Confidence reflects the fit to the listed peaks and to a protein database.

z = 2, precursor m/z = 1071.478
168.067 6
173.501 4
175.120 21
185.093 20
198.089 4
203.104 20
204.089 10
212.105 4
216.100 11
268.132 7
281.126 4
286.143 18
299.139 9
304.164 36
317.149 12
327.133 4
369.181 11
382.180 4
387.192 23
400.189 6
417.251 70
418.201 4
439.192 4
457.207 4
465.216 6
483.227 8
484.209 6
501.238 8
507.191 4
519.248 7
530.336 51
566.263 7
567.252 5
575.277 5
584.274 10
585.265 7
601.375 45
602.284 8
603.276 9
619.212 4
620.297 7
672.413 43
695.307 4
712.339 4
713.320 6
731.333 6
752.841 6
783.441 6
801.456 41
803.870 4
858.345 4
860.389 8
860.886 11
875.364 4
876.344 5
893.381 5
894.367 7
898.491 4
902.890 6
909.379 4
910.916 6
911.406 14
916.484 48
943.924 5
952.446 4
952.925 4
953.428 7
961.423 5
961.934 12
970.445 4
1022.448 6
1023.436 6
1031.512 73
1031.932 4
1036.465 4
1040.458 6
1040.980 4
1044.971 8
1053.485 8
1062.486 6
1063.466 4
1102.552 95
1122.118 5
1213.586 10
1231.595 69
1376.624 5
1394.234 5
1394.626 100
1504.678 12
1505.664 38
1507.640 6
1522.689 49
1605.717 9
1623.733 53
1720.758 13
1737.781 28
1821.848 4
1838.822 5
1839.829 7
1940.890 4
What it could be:
- TTTTNTQM[Dioxidation]EADDEAALLER - 0.90
PTMs: dioxidation on M8; Elemental formula: C84H140N24O39S; Theoretical neutral mass: 2140.9430 Da; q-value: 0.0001; Stretches of unproven order: none
Fragment matches:
175.120  y1
185.093  b2-H2O
198.089  int(TN-H2O)
203.104  b2
216.100  int(TN)
286.143  b3-H2O
299.139  int(TTN-H2O)
304.164  y2
317.149  int(TTN)
387.192  b4-H2O
417.251  y3
418.201  int(TTTN)
501.238  b5-H2O
507.191  int(NTQM[Dioxidation])
519.248  b5
530.336  y4
601.375  y5
602.284  b6-H2O
620.297  b6
672.413  y6
731.333  b7-NH3
752.841  y13-H2O²⁺
783.441  y7-H2O
801.456  y7
860.389  y15-H2O²⁺
860.886  y15-NH3²⁺
893.381  b8-H2O
894.367  b8-NH3
910.916  y16-H2O²⁺
911.406  y16-NH3²⁺
916.484  y8
961.934  y17-NH3²⁺
970.445  y17²⁺
1031.512  y9
1062.486  prec-H2O²⁺
1102.552  y10
1213.586  y11-H2O
1231.595  y11
1376.624  y12-H2O
1394.626  y12
1504.678  y13-H2O
1505.664  y13-NH3
1522.689  y13
1605.717  y14-H2O
1623.733  y14
1720.758  y15-NH3
1737.781  y15
1838.822  b17
1839.829  b17 isotope

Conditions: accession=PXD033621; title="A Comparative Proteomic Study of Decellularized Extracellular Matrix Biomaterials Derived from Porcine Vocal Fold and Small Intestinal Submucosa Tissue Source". Sample source (organism): Sus scrofa. Conditions of this sample: material: small intestinal submucosa; treatment: decellularized (commercial). The proteins were cleaved with trypsin. MS instrument: Orbitrap Fusion.